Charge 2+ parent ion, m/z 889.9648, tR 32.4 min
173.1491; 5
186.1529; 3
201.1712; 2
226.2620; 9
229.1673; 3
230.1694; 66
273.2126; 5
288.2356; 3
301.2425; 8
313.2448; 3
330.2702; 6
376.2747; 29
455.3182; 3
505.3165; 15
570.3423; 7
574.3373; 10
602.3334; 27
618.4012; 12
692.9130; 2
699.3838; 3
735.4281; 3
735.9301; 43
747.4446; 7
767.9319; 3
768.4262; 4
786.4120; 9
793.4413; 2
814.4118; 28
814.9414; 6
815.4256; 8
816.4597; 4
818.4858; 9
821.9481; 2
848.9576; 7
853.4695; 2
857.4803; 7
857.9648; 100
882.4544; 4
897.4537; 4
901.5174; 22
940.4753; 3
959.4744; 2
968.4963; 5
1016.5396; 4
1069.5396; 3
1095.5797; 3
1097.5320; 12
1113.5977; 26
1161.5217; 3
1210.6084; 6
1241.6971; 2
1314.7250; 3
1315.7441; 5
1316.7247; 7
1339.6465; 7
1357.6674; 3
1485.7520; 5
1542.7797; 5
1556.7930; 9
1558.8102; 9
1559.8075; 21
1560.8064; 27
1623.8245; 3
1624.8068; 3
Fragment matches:
230.1694 → tag ion
376.2747 → y1
505.3165 → y2
570.3423 → internal-DK[TMT6plex]P
574.3373 → a3
602.3334 → b3
618.4012 → y3
699.3838 → b4
735.9301 → y9-64^2
747.4446 → y4
767.9319 → y9^2
786.4120 → a5
814.4118 → b5
818.4858 → y5
857.9648 → parent-64^2
897.4537 → b6-64
901.5174 → y6-64
1016.5396 → y7-64
1097.5320 → b8-64
1113.5977 → y8-64
1161.5217 → b8
1210.6084 → b9-64
1339.6465 → b10-64
Peptide call: [Acetyl]-SDK[TMT6plex]PDM[Oxidation]AEIEK[TMT6plex]
Match probability: 99%
PTMs: acetylation on the N-terminus, a TMT 6/10/11-plex tag on K3, oxidation on M6 and a TMT 6/10/11-plex tag on K11
Cleavages seen: 9 of 10
Protein: Thymosin beta-4 (TMSB4X, P62328)
Species: Homo sapiens
Observed mass: 1777.915 Da

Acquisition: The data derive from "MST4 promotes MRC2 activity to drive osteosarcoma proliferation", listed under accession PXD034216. Sample organism: Homo sapiens. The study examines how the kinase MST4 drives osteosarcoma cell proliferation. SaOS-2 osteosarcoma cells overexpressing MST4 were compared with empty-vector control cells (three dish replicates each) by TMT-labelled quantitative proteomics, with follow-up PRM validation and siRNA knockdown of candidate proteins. Conditions of this sample: strain: SaOS-2; material: osteosarcoma cells; tmt mix: MST4 overexpression and empty vector control, three replicates each. The proteins were cleaved with trypsin. Fragmentation: HCD; instrument: Orbitrap Fusion.